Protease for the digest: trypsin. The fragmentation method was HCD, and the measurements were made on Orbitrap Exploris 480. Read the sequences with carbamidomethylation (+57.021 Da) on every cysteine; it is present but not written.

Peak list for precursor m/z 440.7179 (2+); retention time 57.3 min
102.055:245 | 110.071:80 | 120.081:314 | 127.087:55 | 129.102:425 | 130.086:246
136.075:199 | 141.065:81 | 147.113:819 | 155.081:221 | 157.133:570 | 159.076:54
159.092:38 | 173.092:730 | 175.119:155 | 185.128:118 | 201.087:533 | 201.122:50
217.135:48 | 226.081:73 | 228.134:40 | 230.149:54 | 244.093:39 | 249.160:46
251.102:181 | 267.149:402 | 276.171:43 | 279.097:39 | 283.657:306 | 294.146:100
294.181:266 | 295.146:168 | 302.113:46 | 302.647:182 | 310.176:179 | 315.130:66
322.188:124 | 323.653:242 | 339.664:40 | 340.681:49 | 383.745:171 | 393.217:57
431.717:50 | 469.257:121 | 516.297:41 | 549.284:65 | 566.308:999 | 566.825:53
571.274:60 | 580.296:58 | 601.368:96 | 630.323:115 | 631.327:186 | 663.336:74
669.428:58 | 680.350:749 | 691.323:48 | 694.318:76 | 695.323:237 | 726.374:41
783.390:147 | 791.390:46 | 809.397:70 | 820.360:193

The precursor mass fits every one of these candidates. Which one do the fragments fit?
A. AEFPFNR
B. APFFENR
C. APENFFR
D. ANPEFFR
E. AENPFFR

AENPFFR, candidate E. b and y ions matched to peaks: 6 for A, 2 for B, 4 for C, 4 for D and 10 for E.

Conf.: almost certain, 99%
Peak annotations: 566.308 = y4; 680.350 = y5; 173.092 = a2; 201.087 = b2; 120.081 = immonium F; 283.657 = y4++; 102.055 = immonium E; 175.119 = y1; 322.188 = y2; 469.257 = y3; 809.397 = y6; 315.130 = b3; 549.284 = y4-NH3; 431.717 = p-H2O++; 340.681 = y5++; 791.390 = y6-H2O